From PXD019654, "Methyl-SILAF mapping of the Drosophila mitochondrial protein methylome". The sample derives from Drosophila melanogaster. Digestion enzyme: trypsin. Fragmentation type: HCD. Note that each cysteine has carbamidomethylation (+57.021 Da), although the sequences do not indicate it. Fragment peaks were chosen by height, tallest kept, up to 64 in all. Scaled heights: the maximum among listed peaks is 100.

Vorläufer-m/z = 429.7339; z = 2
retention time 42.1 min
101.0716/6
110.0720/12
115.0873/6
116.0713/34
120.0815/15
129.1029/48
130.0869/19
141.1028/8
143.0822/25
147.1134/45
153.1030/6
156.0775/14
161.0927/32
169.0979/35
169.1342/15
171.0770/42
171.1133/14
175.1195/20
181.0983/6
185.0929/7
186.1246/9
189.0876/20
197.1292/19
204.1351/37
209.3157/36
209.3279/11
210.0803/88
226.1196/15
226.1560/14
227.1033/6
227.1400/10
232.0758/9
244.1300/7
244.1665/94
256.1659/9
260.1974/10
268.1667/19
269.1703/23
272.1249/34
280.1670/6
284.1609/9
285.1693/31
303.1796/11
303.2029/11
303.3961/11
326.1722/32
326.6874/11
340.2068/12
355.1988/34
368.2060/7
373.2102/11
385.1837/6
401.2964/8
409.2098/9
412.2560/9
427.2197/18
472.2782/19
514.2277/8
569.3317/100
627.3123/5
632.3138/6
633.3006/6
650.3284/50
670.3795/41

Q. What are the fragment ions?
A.
m/z 129.1029: y1-H2O
m/z 130.0869: y1-NH3
m/z 147.1134: y1
m/z 161.0927: a2
m/z 169.1342: internal PV-CO
m/z 171.0770: b2-H2O
m/z 189.0876: b2
m/z 197.1292: internal PV
m/z 226.1560: y2-H2O
m/z 227.1033: internal EP
m/z 227.1400: y2-NH3
m/z 244.1665: y2
m/z 272.1249: b3-H2O
m/z 285.1693: y5++
m/z 326.1722: internal PVE
m/z 326.6874: y6-H2O++
m/z 355.1988: y3-H2O
m/z 373.2102: y3
m/z 427.2197: internal TPVE
m/z 472.2782: y4
m/z 569.3317: y5
m/z 670.3795: y6

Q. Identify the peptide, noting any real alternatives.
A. STTPVEPK
P(correct): 99%